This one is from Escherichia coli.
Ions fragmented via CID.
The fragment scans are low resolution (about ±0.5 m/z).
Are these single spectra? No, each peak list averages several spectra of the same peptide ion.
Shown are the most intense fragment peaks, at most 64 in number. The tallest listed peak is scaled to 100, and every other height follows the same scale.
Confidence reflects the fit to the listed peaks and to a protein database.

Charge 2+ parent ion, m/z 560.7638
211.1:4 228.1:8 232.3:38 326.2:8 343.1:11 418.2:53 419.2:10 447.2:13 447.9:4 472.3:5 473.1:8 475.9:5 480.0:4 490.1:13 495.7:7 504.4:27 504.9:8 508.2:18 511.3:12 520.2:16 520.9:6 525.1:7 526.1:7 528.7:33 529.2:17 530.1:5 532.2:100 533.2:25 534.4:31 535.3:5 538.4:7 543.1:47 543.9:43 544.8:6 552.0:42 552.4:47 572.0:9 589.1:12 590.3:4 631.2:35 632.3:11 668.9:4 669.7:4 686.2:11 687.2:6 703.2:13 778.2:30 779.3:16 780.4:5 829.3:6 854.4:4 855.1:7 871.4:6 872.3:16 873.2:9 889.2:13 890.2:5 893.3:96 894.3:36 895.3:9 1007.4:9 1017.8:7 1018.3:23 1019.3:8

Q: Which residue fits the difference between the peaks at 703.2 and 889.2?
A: A gap of 186.0 fits tryptophan (W), residue mass 186.1.

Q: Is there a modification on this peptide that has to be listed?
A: Reportable modification: yes; oxidation on M4.

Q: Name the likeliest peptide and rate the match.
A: LNDM(ox)VNWGR - secure, 99%

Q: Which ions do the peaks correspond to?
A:
- y4, 532.2
- y7, 893.3
- y3, 418.2
- p-H2O 2+, 552.0
- y7 isotope, 894.3
- y5, 631.2
- y6, 778.2
- y8 2+, 504.4
- y4 isotope, 533.2
- b7-NH3, 872.3
- y6 isotope, 779.3
- b6, 703.2
- b7, 889.2
- b4, 490.1
- y7 2+, 447.2
- b5, 589.1
- y5 isotope, 632.3
- b3, 343.1
- b6-NH3, 686.2
- y3 isotope, 419.2
- b7-NH3 isotope, 873.2
- y8, 1007.4
- b4-NH3, 473.1
- b2, 228.1
- b7-H2O, 871.4
- b6-NH3 isotope, 687.2
- b7 isotope, 890.2
- b2-NH3, 211.1

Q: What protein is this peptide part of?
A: NADH-quinone oxidoreductase subunit B (nuoB, P0AFC7), residues 42 to 50.